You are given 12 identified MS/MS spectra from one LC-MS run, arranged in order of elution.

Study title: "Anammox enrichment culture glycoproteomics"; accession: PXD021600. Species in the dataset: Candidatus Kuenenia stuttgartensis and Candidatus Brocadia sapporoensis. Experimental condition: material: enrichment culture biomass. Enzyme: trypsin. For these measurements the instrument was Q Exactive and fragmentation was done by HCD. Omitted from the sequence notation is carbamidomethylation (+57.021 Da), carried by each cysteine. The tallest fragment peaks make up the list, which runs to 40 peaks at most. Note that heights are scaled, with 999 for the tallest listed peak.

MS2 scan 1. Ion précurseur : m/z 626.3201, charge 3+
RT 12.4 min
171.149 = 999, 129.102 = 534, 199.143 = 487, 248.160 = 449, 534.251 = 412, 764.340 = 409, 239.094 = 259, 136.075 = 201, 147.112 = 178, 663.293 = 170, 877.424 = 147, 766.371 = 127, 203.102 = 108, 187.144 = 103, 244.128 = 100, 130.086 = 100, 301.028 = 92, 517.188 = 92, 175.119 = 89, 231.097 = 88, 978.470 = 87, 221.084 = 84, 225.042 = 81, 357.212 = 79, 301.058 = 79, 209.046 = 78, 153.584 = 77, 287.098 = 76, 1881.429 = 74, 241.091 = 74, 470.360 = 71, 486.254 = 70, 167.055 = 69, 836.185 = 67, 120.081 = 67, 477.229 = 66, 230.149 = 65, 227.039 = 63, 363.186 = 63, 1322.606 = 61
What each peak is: {"147.112": "y1", "248.160": "y2", "363.186": "y3", "477.229": "y5", "534.251": "y6", "663.293": "y7", "764.340": "y8", "877.424": "y9", "978.470": "y10", "1322.606": "y13", "199.143": "b2", "129.102": "y1-H2O", "130.086": "y1-NH3", "230.149": "y2-H2O", "171.149": "a2", "203.102": "int TT", "231.097": "int TE", "244.128": "int DK", "287.098": "int GGGD", "357.212": "int IDK", "486.254": "int IDKE"}
Top candidate: VVIDKENTTITEGGGDTK
Probability correct: 99%
Runners-up: -
Modifications: none
Precursor error: -2.2 ppm
Explained intensity: 72%
Cleavages seen: 11 of 17
Species: Kuenenia stuttgartiensis
Stretches of unproven order: I3-K5, E6-T8

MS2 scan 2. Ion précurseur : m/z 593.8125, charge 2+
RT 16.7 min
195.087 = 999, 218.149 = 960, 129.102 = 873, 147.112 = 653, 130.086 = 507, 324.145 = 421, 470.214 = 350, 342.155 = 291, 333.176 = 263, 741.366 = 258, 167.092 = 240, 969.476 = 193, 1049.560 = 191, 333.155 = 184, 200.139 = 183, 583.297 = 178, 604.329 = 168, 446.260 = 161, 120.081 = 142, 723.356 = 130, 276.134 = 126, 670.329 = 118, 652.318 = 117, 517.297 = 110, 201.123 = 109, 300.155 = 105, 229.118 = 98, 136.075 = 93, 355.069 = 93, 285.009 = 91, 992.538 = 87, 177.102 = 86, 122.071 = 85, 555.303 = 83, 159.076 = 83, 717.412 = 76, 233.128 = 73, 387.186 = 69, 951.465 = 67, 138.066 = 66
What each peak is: {"147.112": "y1", "218.149": "y2", "333.176": "y3", "446.260": "y4", "517.297": "y5", "604.329": "y6", "717.412": "y7", "992.538": "y9", "1049.560": "y10", "195.087": "b2", "342.155": "b3", "470.214": "b4", "583.297": "b5", "670.329": "b6", "741.366": "b7", "969.476": "b9", "129.102": "y1-H2O", "130.086": "y1-NH3", "200.139": "y2-H2O", "201.123": "y2-NH3", "324.145": "b3-H2O", "652.318": "b6-H2O", "723.356": "b7-H2O", "951.465": "b9-H2O", "167.092": "a2", "555.303": "a5", "159.076": "int SA", "229.118": "int LD", "276.134": "int FQ", "300.155": "int ALD", "333.155": "int GFQ", "387.186": "int SALD", "120.081": "immonium F"}
Top candidate: HGFQLSALDAK
Probability correct: 99%
Runners-up: -
Modifications: none
Precursor error: -3.2 ppm
Explained intensity: 94%
Cleavages seen: 10 of 10
Species: Kuenenia stuttgartiensis
Stretches of unproven order: none

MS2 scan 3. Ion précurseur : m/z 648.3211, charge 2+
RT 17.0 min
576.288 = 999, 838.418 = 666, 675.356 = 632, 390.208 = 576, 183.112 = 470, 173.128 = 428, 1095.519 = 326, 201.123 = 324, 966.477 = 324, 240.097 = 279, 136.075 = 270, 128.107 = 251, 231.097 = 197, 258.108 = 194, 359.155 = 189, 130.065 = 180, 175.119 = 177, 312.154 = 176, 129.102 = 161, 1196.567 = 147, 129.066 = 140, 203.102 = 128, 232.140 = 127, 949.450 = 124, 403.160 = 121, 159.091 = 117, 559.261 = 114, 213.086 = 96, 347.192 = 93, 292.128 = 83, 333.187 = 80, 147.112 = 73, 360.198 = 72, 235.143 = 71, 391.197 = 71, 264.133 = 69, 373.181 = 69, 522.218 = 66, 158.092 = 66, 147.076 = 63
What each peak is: {"175.119": "y1", "232.140": "y2", "333.187": "y3", "390.208": "y4", "576.288": "y5", "675.356": "y6", "838.418": "y7", "966.477": "y8", "1095.519": "y9", "1196.567": "y10", "201.123": "b2", "158.092": "y1-NH3", "373.181": "y4-NH3", "559.261": "y5-NH3", "949.450": "y8-NH3", "183.112": "b2-H2O", "312.154": "b3-H2O", "173.128": "a2", "203.102": "int TE-CO", "213.086": "int TE-H2O", "231.097": "int TE", "240.097": "int EQ-H2O", "258.108": "int EQ", "264.133": "int QY-CO", "292.128": "int QY", "359.155": "int TEQ", "391.197": "int QYV", "522.218": "int TEQY", "136.075": "immonium Y", "159.091": "immonium W"}
Top candidate: VTEQYVWGTGR
Probability correct: 99%
Runners-up: -
Modifications: none
Precursor error: -2.3 ppm
Explained intensity: 86%
Cleavages seen: 10 of 10
Species: Kuenenia stuttgartiensis
Stretches of unproven order: none

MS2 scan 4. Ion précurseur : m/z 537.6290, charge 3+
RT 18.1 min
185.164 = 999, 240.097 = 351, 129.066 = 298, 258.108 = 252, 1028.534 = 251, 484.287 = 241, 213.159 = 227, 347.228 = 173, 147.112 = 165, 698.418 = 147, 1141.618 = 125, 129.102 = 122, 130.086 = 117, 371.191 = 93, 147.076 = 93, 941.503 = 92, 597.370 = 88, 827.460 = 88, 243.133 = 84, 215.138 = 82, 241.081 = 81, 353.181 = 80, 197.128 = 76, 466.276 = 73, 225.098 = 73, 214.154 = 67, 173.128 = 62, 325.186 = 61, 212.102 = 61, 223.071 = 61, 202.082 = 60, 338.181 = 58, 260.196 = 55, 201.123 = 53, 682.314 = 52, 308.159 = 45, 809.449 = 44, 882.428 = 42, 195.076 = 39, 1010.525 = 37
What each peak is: {"147.112": "y1", "260.196": "y2", "347.228": "y3", "484.287": "y4", "597.370": "y5", "698.418": "y6", "827.460": "y7", "941.503": "y8", "1028.534": "y9", "1141.618": "y10", "213.159": "b2", "129.102": "y1-H2O", "130.086": "y1-NH3", "466.276": "y4-H2O", "809.449": "y7-H2O", "1010.525": "y9-H2O", "185.164": "a2", "173.128": "int LS-CO", "197.128": "int TL-H2O", "201.123": "int LS", "202.082": "int SN", "215.138": "int TL", "225.098": "int HS", "240.097": "int EQ-H2O", "243.133": "int IE", "258.108": "int EQ", "338.181": "int LHS", "353.181": "int IEQ-H2O", "371.191": "int IEQ"}
Top candidate: VIEQLSNETLHSLK
Probability correct: 99%
Runners-up: -
Modifications: none
Precursor error: -1.5 ppm
Explained intensity: 83%
Cleavages seen: 11 of 13
Species: Kuenenia stuttgartiensis
Stretches of unproven order: V1-I2, E3-Q4

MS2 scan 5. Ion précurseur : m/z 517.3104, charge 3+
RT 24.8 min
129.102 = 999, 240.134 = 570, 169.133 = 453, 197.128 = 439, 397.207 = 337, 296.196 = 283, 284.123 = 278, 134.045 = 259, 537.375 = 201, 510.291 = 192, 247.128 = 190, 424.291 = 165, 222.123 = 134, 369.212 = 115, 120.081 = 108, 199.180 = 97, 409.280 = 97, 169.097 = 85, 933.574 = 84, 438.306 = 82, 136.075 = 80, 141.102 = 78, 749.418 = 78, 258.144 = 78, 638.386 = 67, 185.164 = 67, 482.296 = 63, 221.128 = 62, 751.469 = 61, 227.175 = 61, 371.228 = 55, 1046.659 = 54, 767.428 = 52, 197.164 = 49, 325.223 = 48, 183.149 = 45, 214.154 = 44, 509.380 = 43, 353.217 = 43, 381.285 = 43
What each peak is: {"134.045": "y1", "247.128": "y2", "258.144": "b2", "767.428": "b7", "638.386": "y12-NH3++", "240.134": "b2-H2O", "169.097": "b3-H2O++", "749.418": "b7-H2O", "284.123": "int PAD", "296.196": "int PVV", "325.223": "int KPV", "397.207": "int PADL", "409.280": "int PVVL", "424.291": "int KPVV", "438.306": "int IKPV", "510.291": "int PADLI"}
Top candidate: EKPADLIKPVVLID
Probability correct: 90%
Runners-up: -
Modifications: none
Precursor error: -2.1 ppm
Explained intensity: 45%
Cleavages seen: 4 of 13
Species: Kuenenia stuttgartiensis
Stretches of unproven order: E1-K2, P3-I7, K8-L12

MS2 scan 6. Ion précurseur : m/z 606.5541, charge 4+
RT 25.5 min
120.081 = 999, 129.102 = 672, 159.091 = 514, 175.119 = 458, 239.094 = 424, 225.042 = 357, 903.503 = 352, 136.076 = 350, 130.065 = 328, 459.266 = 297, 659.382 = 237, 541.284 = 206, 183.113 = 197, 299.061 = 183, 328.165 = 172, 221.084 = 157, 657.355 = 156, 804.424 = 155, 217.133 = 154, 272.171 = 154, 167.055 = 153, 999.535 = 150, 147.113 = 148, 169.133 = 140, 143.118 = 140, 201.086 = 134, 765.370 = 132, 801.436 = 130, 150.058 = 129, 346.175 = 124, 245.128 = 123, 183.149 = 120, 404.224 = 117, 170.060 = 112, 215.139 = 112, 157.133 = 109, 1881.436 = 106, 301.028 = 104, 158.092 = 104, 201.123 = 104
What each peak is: {"175.119": "y1", "404.224": "y4", "541.284": "y5", "801.436": "y7", "999.535": "y9", "158.092": "y1-NH3", "328.165": "int PTF-H2O", "346.175": "int PTF", "120.081": "immonium F", "159.091": "immonium W"}
Top candidate: GNHITWVNWQSTPTFIHAGTR
Probability correct: 90%
Runners-up: -
Modifications: none
Precursor error: -2.4 ppm
Explained intensity: 33%
Cleavages seen: 5 of 20
Species: Kuenenia stuttgartiensis
Stretches of unproven order: G1-T12, P13-T14, F15-I16, A18-T20

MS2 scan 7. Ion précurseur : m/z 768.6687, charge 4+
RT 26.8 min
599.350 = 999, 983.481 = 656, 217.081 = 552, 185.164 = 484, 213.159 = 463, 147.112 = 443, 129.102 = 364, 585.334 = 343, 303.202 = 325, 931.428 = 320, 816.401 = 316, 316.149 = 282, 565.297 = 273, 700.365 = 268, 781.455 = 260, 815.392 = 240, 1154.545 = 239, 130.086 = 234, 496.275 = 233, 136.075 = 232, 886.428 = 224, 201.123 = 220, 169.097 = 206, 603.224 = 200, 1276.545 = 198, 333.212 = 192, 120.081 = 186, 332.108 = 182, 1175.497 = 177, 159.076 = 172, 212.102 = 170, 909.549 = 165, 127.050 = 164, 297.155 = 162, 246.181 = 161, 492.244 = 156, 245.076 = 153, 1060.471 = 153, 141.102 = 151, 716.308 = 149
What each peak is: {"147.112": "y1", "246.181": "y2", "333.212": "y3", "496.275": "y4", "700.365": "y6", "815.392": "y7", "886.428": "y8", "983.481": "y9", "492.244": "y9++", "1154.545": "y11", "217.081": "b2", "316.149": "b3", "585.334": "b5", "781.455": "b7", "909.549": "b8", "129.102": "y1-H2O", "130.086": "y1-NH3", "141.102": "int PA-CO", "169.097": "int PA", "185.164": "int VI-CO", "201.123": "int SI", "212.102": "int PN", "213.159": "int VI", "120.081": "immonium F", "136.075": "immonium Y"}
Top candidate: TDVIRPVKPNTIAQSIAIGNPADGFYSVK
Probability correct: 99%
Runners-up: -
Modifications: none
Precursor error: +0.2 ppm
Explained intensity: 64%
Cleavages seen: 14 of 28
Species: Kuenenia stuttgartiensis
Stretches of unproven order: T1-D2, I4-R5, P6-V7, P9-I18, G19-N20, G24-F25
Further peaks fit a co-eluting peptide: GDSEDVIVLVTDEDGCPAQGVK (3+), giving y3 303.202, y6 599.350, b6 603.224, b7 716.308, y8 816.401, y9 931.428, y10 1060.471, y11 1175.497, y12 1276.545

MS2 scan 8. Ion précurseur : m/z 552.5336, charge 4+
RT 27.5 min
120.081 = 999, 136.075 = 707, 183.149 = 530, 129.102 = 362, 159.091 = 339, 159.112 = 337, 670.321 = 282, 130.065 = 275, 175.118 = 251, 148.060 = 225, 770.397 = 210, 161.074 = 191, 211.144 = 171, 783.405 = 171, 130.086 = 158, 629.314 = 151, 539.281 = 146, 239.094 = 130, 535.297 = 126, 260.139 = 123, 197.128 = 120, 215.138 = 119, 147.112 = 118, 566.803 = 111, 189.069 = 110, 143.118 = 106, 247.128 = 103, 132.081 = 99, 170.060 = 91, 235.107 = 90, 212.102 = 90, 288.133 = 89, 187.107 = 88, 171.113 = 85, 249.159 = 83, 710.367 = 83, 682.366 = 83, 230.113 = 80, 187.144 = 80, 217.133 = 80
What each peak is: {"175.118": "y1", "629.314": "y5", "566.803": "y9++", "710.367": "y11++", "189.069": "b2", "161.074": "a2", "136.075": "immonium Y", "159.091": "immonium W"}
Top candidate: GMSVQTALTWAYLRPYHGR
Probability correct: 90%
Runners-up: -
Modifications: none
Precursor error: -2.4 ppm
Explained intensity: 25%
Cleavages seen: 5 of 18
Stretches of unproven order: G1-M2, S3-L8, T9-W10, A11-R14, P15-G18

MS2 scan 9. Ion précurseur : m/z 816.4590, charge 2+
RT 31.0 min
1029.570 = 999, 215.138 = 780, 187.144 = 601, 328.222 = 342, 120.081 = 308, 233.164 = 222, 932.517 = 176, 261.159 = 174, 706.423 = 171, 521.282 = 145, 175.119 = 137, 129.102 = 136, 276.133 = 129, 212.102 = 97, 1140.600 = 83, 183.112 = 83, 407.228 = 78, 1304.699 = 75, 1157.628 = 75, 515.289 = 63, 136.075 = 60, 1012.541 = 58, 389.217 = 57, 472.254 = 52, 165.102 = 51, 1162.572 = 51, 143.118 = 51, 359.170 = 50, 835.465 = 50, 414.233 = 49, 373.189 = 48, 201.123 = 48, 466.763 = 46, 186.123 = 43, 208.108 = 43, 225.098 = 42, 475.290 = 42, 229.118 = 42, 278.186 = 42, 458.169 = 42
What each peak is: {"175.119": "y1", "706.423": "y6", "835.465": "y7", "932.517": "y8", "466.763": "y8++", "1029.570": "y9", "515.289": "y9++", "1157.628": "y10", "1304.699": "y11", "215.138": "b2", "328.222": "b3", "475.290": "b4", "1012.541": "y9-NH3", "1140.600": "y10-NH3", "187.144": "a2", "233.164": "int LF-CO", "261.159": "int LF", "276.133": "int FQ", "389.217": "int LFQ", "120.081": "immonium F"}
Top candidate: TILFQPPEGTFIIR
Probability correct: 99%
Runners-up: -
Modifications: none
Precursor error: -3.0 ppm
Explained intensity: 79%
Cleavages seen: 8 of 13
Species: Kuenenia stuttgartiensis
Stretches of unproven order: T1-I2, G9-I13

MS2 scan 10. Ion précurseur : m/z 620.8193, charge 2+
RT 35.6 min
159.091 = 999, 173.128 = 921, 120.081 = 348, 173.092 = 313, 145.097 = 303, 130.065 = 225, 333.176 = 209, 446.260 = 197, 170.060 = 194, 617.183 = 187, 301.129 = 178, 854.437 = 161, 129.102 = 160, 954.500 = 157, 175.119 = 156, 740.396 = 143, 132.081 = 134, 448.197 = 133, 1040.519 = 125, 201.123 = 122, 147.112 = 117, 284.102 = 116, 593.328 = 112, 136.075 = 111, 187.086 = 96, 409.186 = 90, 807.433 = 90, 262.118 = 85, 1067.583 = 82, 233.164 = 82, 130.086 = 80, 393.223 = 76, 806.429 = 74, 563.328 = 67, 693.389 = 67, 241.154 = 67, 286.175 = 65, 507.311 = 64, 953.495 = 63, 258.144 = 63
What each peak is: {"147.112": "y1", "333.176": "y3", "446.260": "y4", "593.328": "y5", "740.396": "y6", "854.437": "y7", "1040.519": "y8", "201.123": "b2", "129.102": "y1-H2O", "130.086": "y1-NH3", "258.144": "y2-H2O", "173.128": "a2", "262.118": "int NF", "301.129": "int WN", "409.186": "int NFF", "448.197": "int WNF", "120.081": "immonium F", "159.091": "immonium W"}
Top candidate: SLWNFFLGEK
Probability correct: 99%
Runners-up: -
Modifications: none
Precursor error: -3.8 ppm
Explained intensity: 60%
Cleavages seen: 7 of 9
Species: Kuenenia stuttgartiensis
Stretches of unproven order: S1-L2, G8-E9

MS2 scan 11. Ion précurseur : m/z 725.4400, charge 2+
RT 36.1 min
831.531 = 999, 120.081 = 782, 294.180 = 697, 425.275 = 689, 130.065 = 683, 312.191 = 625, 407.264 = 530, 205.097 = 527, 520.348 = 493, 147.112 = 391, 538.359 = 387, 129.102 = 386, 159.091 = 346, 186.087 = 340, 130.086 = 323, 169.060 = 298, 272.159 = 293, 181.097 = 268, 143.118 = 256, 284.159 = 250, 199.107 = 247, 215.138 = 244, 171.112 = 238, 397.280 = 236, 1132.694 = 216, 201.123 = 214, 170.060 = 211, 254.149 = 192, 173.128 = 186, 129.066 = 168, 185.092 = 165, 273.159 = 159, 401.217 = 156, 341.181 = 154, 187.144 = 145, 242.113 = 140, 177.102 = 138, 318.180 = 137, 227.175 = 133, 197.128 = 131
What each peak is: {"147.112": "y1", "294.180": "y2", "407.264": "y3", "520.348": "y4", "831.531": "y7", "1132.694": "y10", "205.097": "b2", "318.180": "b3", "129.102": "y1-H2O", "130.086": "y1-NH3", "401.217": "b4-H2O", "177.102": "a2", "143.118": "int GI-CO", "171.112": "int GI", "173.128": "int SI-CO", "181.097": "int PT-H2O", "187.144": "int IT-CO", "197.128": "int IT-H2O", "199.107": "int PT", "201.123": "int SI", "215.138": "int IT", "227.175": "int II", "254.149": "int GIT-H2O", "272.159": "int GIT", "312.191": "int IPT", "425.275": "int IPTI", "538.359": "int PTIIL", "120.081": "immonium F"}
Top candidate: FGITSIPTIILFK
Probability correct: 99%
Runners-up: -
Modifications: none
Precursor error: +0.8 ppm
Explained intensity: 76%
Cleavages seen: 7 of 12
Species: Kuenenia stuttgartiensis
Stretches of unproven order: F1-G2, T4-I6, P7-I9

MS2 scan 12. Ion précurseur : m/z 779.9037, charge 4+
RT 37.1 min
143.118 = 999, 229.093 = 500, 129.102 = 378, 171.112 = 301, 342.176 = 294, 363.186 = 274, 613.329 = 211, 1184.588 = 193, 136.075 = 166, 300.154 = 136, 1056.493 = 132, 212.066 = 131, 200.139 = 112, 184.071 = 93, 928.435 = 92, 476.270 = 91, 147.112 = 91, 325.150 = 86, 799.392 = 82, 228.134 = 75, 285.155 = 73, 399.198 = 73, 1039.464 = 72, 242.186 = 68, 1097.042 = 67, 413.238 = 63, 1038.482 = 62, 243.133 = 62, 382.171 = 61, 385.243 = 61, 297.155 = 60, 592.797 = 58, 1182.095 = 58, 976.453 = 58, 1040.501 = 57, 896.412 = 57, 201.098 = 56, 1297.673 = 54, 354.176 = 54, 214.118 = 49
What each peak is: {"147.112": "y1", "363.186": "y3", "476.270": "y4", "613.329": "y5", "799.392": "y7", "928.435": "y8", "1056.493": "y9", "1184.588": "y10", "592.797": "y10++", "1297.673": "y11", "976.453": "y16++", "1040.501": "y17++", "1097.042": "y18++", "1182.095": "y20++", "171.112": "b2", "285.155": "b3", "399.198": "b4", "129.102": "y1-H2O", "1038.482": "y9-H2O", "1039.464": "y9-NH3", "382.171": "b4-NH3", "143.118": "a2", "200.139": "int NI-CO", "201.098": "int NN-CO", "214.118": "int VN", "228.134": "int NI", "229.093": "int NN", "242.186": "int LK", "243.133": "int LE", "300.154": "int LEG", "342.176": "int NNI", "413.238": "int ILEG", "136.075": "immonium Y"}
Top candidate: AVNNILEGILKDDFNYIKQEADHISEK
Probability correct: 99%
Runners-up: -
Modifications: none
Precursor error: +1.0 ppm
Explained intensity: 90%
Cleavages seen: 16 of 26
Stretches of unproven order: A1-V2, I5-E7, G8-I9, D12-Y16, A21-D22, S25-E26